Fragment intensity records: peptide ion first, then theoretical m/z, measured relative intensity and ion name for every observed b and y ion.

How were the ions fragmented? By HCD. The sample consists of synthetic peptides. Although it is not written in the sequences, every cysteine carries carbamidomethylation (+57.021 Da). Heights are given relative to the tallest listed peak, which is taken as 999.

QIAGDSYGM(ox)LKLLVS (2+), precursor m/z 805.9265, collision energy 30
{242.150, 999} (b2), {313.187, 400} (b3), {1369.703, 400} (y13), {205.118, 370} (y2), {647.329, 250} (b12(2+))
{876.522, 180} (y8), {559.381, 170} (y5), {1126.618, 160} (y10), {1298.666, 160} (y12), {1039.586, 120} (y9)
{703.871, 100} (b13(2+)), {370.208, 60} (b4), {485.235, 60} (b5), {1241.645, 60} (y11), {106.050, 40} (y1)

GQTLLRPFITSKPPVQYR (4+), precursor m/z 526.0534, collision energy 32
{759.415, 999} (y6), {380.211, 959} (y6(2+)), {662.362, 400} (y5), {186.087, 300} (b2), {639.375, 260} (y16(3+))
{567.998, 220} (y14(3+)), {605.693, 150} (y15(3+)), {538.298, 120} (y9(2+)), {331.685, 80} (y5(2+)), {530.303, 80} (y13(3+))
{287.135, 70} (b3), {444.259, 40} (y7(2+)), {466.241, 40} (y3), {565.309, 40} (y4), {594.840, 40} (y10(2+))
{716.901, 40} (y12(2+)), {487.775, 30} (y8(2+)), {887.510, 30} (y7), {974.542, 30} (y8), {175.119, 20} (y1)
{338.182, 20} (y2), {478.270, 20} (y12(3+)), {851.494, 20} (y14(2+)), {1075.589, 20} (y9)

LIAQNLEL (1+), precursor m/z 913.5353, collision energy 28
{540.314, 999} (b5), {782.441, 769} (b7), {653.398, 749} (b6), {227.175, 500} (b2), {426.271, 280} (b4)
{616.330, 250} (y5), {298.213, 220} (b3), {261.145, 130} (y2), {488.271, 100} (y4)

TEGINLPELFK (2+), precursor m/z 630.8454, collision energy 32
{633.361, 999} (y5), {1030.593, 659} (y9), {860.488, 609} (y7), {288.119, 589} (b3), {231.098, 509} (b2)
{746.445, 200} (y6), {294.181, 150} (y2), {147.113, 140} (y1), {407.265, 130} (y3), {973.572, 70} (y8)
{515.246, 50} (b5), {401.203, 40} (b4), {536.308, 40} (y4), {1159.636, 40} (y10), {628.330, 30} (b6)

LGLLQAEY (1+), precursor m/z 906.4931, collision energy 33
{284.197, 999} (b3), {397.281, 230} (b4), {525.340, 130} (b5), {596.377, 130} (b6), {510.219, 110} (y4)
{171.113, 100} (b2), {182.081, 90} (y1), {725.419, 50} (b7), {382.161, 40} (y3)

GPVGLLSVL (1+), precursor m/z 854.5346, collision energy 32
{424.255, 999} (b5), {537.340, 669} (b6), {254.150, 440} (b3), {311.171, 360} (b4), {624.372, 300} (b7)
{155.081, 210} (b2), {723.440, 180} (b8), {231.170, 90} (y2), {318.202, 60} (y3), {431.286, 40} (y4)

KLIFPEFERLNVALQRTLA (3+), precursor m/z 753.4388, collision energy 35
{878.989, 999} (y15(2+)), {952.523, 639} (y16(2+)), {1009.065, 609} (y17(2+)), {1065.607, 280} (y18(2+)), {355.270, 190} (b3)
{242.186, 150} (b2), {502.339, 150} (b4), {765.941, 110} (y13(2+)), {627.886, 80} (y11(2+)), {830.462, 60} (y14(2+))
{772.468, 40} (y7), {701.430, 30} (y6), {588.346, 20} (y5), {692.407, 20} (y12(2+)), {985.579, 20} (y9)
{1098.663, 20} (y10), {460.288, 10} (y4)

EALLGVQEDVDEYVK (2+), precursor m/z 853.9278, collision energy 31
{1280.600, 999} (y11), {201.087, 889} (b2), {314.171, 739} (b3), {1124.511, 450} (y9), {996.452, 330} (y8)
{1393.685, 240} (y12), {409.245, 230} (y3), {1223.579, 220} (y10), {653.314, 210} (y5), {867.409, 210} (y7)
{538.287, 200} (y4), {752.383, 160} (y6), {147.113, 110} (y1), {246.181, 100} (y2), {484.277, 80} (b5)
{427.255, 40} (b4), {697.346, 40} (y12(2+)), {562.759, 30} (y9(2+)), {583.345, 30} (b6), {1506.769, 20} (y13)
{612.293, 10} (y10(2+))

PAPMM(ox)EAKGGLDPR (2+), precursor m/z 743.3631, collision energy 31
{272.172, 999} (y2), {1214.554, 200} (b12), {659.318, 110} (y12(2+)), {175.119, 80} (y1), {614.326, 30} (y6)
{169.097, 20} (b2), {742.421, 20} (y7), {744.305, 20} (b7), {872.400, 20} (b8), {694.837, 10} (y13(2+))
{813.458, 10} (y8), {1317.629, 10} (y12)

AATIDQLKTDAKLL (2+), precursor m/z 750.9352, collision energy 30
{685.388, 999} (b13(2+)), {244.129, 629} (b3), {1128.589, 370} (b11), {1144.657, 330} (y10), {245.186, 320} (y2)
{1057.552, 270} (b10), {679.898, 260} (y12(2+)), {788.488, 230} (y7), {444.318, 220} (y4), {629.374, 200} (y11(2+))
{713.383, 170} (b7), {1256.684, 170} (b12), {1257.741, 160} (y11), {373.281, 150} (y3), {628.846, 150} (b12(2+))
{143.081, 140} (b2), {660.393, 140} (y6), {472.240, 130} (b5), {529.280, 130} (b10(2+)), {600.299, 100} (b6)
{572.832, 90} (y10(2+)), {901.572, 90} (y8), {357.213, 80} (b4), {1029.630, 80} (y9), {942.525, 60} (b9)
{715.417, 40} (y13(2+)), {1358.789, 40} (y12), {132.102, 30} (y1)

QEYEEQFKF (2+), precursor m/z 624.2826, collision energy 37
{294.181, 999} (y2), {258.108, 649} (b2), {441.250, 320} (y3), {166.086, 270} (y1), {550.214, 210} (b4)
{698.351, 200} (y5), {827.393, 180} (y6), {990.457, 140} (y7), {421.172, 130} (b3), {679.257, 120} (b5)
{569.308, 100} (y4), {541.743, 60} (b8(2+)), {1119.499, 20} (y8)

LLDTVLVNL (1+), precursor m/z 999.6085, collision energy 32
{542.318, 999} (b5), {342.202, 410} (b3), {443.250, 400} (b4), {227.175, 310} (b2), {655.403, 270} (b6)
{246.145, 240} (y2), {754.471, 50} (b7), {345.213, 40} (y3)

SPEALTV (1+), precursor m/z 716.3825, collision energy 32
{385.172, 999} (b4), {314.135, 579} (b3), {498.256, 330} (b5), {185.092, 280} (b2), {599.304, 130} (b6)
{219.134, 110} (y2), {629.350, 30} (y6)

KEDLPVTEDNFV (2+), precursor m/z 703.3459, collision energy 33
{486.256, 999} (b4), {682.377, 819} (b6), {265.155, 729} (y2), {1141.537, 689} (b10), {1027.494, 340} (b9)
{118.086, 310} (y1), {258.145, 300} (b2), {783.425, 290} (b7), {644.806, 260} (b11(2+)), {373.172, 240} (b3)
{912.467, 220} (b8), {920.436, 150} (y8), {583.309, 110} (b5), {514.251, 60} (b9(2+)), {571.272, 50} (b10(2+))
{724.315, 50} (y6), {1288.606, 50} (b11), {392.216, 40} (b7(2+)), {379.198, 20} (y3), {623.267, 20} (y5)
{1033.520, 20} (y9), {494.225, 10} (y4)